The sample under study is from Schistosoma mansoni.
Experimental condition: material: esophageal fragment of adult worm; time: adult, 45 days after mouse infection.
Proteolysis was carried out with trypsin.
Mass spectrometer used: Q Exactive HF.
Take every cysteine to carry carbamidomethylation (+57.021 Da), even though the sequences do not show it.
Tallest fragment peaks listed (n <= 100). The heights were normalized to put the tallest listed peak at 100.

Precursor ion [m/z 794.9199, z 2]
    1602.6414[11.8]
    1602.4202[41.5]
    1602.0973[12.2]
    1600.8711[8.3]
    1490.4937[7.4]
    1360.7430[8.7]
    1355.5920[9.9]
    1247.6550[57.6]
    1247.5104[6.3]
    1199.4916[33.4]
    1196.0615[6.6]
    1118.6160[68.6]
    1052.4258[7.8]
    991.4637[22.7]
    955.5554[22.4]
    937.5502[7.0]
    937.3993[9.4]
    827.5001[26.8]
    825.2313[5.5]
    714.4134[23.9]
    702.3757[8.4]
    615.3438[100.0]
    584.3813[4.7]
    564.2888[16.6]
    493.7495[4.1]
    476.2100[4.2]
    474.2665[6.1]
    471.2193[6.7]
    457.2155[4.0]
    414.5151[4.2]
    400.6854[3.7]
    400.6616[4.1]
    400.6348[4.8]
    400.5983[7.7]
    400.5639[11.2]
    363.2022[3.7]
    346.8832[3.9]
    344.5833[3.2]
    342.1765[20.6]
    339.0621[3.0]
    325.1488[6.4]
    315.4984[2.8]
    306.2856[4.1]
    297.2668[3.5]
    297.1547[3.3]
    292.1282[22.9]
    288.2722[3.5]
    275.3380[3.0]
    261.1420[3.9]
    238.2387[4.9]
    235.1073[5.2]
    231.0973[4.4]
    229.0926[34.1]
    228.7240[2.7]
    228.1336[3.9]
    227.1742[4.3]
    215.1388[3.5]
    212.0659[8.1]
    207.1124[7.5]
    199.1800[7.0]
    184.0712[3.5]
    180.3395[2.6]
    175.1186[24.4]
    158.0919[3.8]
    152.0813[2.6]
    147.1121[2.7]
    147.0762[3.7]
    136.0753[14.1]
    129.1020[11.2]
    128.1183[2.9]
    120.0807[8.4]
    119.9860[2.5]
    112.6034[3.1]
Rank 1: NNLEYQLVPITER (confidence 99%)
Modified residues: none; Calculated monoisotopic mass: 1587.8257 Da; Protein match: Alpha-mannosidase (A0A3Q0KLW3); Protein positions: 600-612; Organism: Schistosoma mansoni; Stretches of unproven order: P9-E12
Peak assignments: 136.0753 (Y immonium); 158.0919 (y(1)-17); 175.1186 (y(1)); 212.0659 (b(2)-17); 215.1388 (internal IT); 228.1336 (internal NL); 229.0926 (b(2)); 231.0973 (internal TE); 292.1282 (internal YQ); 325.1488 (b(3)-17); 342.1765 (b(3)); 471.2193 (b(4)); 615.3438 (y(5)); 714.4134 (y(6)); 827.5001 (y(7)); 937.5502 (y(8)-18); 955.5554 (y(8)); 1118.6160 (y(9)); 1247.6550 (y(10)); 1360.7430 (y(11))